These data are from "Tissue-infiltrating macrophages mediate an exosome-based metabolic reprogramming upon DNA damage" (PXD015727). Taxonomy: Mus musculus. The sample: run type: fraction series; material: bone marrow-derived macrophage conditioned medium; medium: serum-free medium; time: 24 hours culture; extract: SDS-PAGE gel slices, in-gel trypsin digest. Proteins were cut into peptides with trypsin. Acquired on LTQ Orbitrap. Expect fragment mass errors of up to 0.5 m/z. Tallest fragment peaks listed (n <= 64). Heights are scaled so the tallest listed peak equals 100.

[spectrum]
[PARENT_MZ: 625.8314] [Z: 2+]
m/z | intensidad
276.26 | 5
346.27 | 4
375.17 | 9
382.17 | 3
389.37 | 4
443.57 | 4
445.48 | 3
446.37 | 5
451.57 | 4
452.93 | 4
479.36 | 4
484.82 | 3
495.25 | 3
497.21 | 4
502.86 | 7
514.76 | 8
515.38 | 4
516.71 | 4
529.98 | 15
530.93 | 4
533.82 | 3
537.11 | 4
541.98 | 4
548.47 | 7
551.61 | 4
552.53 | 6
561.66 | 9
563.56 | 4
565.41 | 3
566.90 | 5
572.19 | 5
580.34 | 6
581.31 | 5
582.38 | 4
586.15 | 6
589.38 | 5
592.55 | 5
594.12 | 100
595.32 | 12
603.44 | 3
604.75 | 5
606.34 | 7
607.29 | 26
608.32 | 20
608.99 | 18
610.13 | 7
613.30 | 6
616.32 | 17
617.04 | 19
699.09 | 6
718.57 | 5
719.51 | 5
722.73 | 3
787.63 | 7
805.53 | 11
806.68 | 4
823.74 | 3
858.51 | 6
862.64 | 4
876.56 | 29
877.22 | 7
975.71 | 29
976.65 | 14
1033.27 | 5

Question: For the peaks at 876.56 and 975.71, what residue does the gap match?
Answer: The gap equals 99.15 and corresponds to valine (V), which has a residue mass of 99.07.

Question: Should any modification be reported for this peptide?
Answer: Yes, the peptide bears carbamidomethylation on the N-terminus and oxidation on M2.

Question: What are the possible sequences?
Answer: [+57.0215]-AM[+15.9949]VASGSELGKK 0.90

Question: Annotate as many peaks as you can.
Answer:
* 276.26 = b2
* 375.17 = b3
* 445.48 = y4
* 446.37 = b4
* 515.38 = b5-H2O
* 617.04 = precursor-H2O^2
* 718.57 = y7
* 805.53 = y8
* 806.68 = y8 13C
* 858.51 = y9-H2O
* 876.56 = y9
* 975.71 = y10

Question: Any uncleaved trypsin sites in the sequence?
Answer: Total missed: 1 (after K11).

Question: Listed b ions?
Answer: b2, b3 and b4.

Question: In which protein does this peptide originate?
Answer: Adenylate kinase 2, mitochondrial (Ak2, Q9WTP6), residues 52 to 63.

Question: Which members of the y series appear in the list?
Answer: y4, y7, y8, y9 and y10.